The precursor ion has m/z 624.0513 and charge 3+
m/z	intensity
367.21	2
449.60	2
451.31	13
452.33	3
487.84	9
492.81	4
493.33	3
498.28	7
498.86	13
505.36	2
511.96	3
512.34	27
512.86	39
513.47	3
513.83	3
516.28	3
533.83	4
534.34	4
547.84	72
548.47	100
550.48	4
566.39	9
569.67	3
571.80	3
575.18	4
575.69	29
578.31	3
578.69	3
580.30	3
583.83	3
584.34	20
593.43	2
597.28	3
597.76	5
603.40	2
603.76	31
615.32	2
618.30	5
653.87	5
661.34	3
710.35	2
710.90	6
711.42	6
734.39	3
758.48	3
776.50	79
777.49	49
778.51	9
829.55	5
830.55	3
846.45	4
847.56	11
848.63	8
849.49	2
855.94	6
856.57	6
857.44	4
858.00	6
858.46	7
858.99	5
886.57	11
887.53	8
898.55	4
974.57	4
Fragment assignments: y1+ +K[+304.2071] at 451.31; y2+ +V at 550.48; y4+ +PE at 776.50; y5+ +A at 847.56; b7+ at 886.57; b9++ +HA at 547.84; b8++ or y7-H2O++ at 512.34; y1+ isotope at 452.33; y4+ isotope at 777.49
Possible identities:
1. [+304.2071]-VLAVAAGHAPEVK[+304.2071]	99%
Theoretical neutral mass: 1869.1333 Da
Backbone bonds with an ion: 5 of 12
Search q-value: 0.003
Protein: UDP-glucose 4-epimerase (KY5_0697c, A0A291Q2J6)
Location: 190-202
Precursor neutral mass: 1869.132 Da

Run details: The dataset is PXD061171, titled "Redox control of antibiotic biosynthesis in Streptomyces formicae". The sample comes from Streptomyces formicae. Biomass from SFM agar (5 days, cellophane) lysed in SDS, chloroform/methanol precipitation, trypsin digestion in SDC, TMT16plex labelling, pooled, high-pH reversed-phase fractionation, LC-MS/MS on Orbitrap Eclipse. Recorded for this sample: material: whole-cell biomass; medium: SFM agar; time: 5 days growth. Proteins were cut into peptides with trypsin. Spectra were recorded on Orbitrap Eclipse using CID fragmentation. Fragment masses are of low resolution, good to about 0.5 m/z.